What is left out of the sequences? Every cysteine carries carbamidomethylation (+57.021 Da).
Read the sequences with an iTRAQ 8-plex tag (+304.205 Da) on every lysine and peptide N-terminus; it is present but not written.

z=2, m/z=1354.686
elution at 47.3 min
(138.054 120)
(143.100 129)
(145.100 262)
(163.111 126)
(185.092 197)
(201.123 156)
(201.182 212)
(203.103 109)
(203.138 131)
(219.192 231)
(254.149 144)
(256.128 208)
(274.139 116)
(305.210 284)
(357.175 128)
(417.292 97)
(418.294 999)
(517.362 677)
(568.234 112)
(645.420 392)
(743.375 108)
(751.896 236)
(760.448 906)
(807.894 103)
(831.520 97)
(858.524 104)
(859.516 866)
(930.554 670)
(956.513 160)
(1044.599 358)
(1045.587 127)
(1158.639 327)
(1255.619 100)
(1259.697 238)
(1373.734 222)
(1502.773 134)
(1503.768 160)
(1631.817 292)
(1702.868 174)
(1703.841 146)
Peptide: LVQDVANNTNEEAGDGTTTATVLA, probability 0.99
Modifications: only the fixed ones
Matched intensity: 74%
Cleavages seen: 14 of 23
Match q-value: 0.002
Peptide ends: one end was not made by the enzyme
Stretches of unproven order: G14-V22, L23-A24
Peak labels:
mz,ion
203.138,y2
418.294,b1
517.362,b2
645.420,b3
760.448,b4
859.516,b5
930.554,b6
1044.599,b7
1158.639,b8
1259.697,b9
1373.734,b10
1502.773,b11
1631.817,b12
1702.868,b13
831.520,a5
185.092,internal-TT-H2O
201.123,internal-TV
203.103,internal-TT
256.128,internal-TTA-H2O
274.139,internal-TTA
305.210,whole tag
1503.768,b11 iso1

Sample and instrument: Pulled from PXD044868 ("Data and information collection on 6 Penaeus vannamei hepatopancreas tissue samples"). The sample derives from Penaeus vannamei. Conditions of this sample: material: hepatopancreas; treatment: white spot syndrome virus infection; time: 12 h post infection. Digestion of the proteins employed trypsin. Acquired on Q Exactive HF.